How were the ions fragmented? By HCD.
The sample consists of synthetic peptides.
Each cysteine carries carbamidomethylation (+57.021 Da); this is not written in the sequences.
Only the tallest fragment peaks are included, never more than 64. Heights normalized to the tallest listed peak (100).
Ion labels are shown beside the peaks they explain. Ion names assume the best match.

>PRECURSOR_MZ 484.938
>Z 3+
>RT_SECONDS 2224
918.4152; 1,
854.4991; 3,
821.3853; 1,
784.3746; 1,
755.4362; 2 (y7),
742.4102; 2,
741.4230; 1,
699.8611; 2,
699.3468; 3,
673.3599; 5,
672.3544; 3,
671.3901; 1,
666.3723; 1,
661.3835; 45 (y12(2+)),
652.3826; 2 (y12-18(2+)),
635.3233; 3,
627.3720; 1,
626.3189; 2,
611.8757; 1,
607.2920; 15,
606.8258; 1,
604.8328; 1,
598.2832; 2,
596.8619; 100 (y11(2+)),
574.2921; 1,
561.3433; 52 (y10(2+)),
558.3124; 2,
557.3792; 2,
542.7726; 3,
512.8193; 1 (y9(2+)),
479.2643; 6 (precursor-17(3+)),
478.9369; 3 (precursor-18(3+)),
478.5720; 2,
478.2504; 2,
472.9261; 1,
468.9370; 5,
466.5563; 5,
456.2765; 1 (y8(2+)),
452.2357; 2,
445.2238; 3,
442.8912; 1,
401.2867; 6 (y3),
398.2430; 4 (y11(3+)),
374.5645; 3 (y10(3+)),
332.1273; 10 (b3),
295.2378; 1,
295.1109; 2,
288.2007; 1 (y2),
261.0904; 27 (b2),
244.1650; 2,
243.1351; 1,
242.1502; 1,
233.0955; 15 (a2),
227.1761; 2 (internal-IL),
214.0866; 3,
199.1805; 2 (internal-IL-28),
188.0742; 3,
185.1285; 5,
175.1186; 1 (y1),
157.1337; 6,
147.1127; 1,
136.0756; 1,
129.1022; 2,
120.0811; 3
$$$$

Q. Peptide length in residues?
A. Peptide length = 13 residues.

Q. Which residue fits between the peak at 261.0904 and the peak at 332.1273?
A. The residue mass of alanine (A) is 71.0371, which matches the gap of 71.0369.

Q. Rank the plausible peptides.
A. MEAPLRPAADILR
Estimated confidence: 0.99